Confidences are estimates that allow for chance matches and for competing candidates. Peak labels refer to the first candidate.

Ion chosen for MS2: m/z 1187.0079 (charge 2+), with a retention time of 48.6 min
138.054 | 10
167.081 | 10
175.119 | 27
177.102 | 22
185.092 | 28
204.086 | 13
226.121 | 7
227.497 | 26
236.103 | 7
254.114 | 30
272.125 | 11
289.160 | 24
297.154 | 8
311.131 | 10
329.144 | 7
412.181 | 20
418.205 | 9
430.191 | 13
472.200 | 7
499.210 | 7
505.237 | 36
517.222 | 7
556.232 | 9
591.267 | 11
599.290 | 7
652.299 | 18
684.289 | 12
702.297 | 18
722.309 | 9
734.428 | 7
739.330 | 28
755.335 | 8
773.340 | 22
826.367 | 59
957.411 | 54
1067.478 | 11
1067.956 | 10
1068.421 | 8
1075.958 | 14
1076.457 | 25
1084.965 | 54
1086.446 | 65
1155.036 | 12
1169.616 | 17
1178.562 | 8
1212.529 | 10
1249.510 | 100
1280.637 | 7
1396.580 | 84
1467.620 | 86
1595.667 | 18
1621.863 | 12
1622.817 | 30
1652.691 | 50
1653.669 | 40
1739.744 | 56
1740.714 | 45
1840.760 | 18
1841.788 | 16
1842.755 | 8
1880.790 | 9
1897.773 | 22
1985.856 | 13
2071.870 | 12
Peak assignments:
167.08  internal-PS-H2O
175.12  y1
177.10  a2
185.09  internal-PS
254.11  internal-PSS-H2O
272.13  internal-PSS
289.16  y2
329.14  internal-PSSG
418.21  y3
430.19  internal-PSSGT
505.24  y4
517.22  internal-PSSGTS
652.30  y5
722.31  y6-NH3
739.33  y6
826.37  y7
957.41  y8
1068.42  y9-H2O
1075.96  y20-H2O++
1076.46  y20-NH3++
1084.97  y20++
1086.45  y9
1249.51  y10
1396.58  y11
1467.62  y12
1595.67  y13
1652.69  y14
1739.74  y15
1840.76  y16
1880.79  y17-NH3
1897.77  y17
2071.87  y19
Proposed peptides:
1. GFPSSGTSGQAFYEMSSFSENR - 99%
Calculated mass: 2372.0015 Da | Precursor mass error: -0.1 ppm | Bond coverage: 19 of 21 | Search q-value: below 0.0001 | Protein: 1-phosphatidylinositol 4,5-bisphosphate phosphodiesterase delta-1 (PLCD1, P10895) | Residues: 506-527 | Protein's organism: Bos taurus | Measured neutral mass: 2372.001 Da | Order taken from the database: G1-F2

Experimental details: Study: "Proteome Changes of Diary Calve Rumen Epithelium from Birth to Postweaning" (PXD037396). The sample was sourced from Bos taurus. Conditions of this sample: strain: Holstein; material: rumen epithelium. Peptides were generated by digestion with trypsin. Data were collected with HCD fragmentation on Q Exactive HF.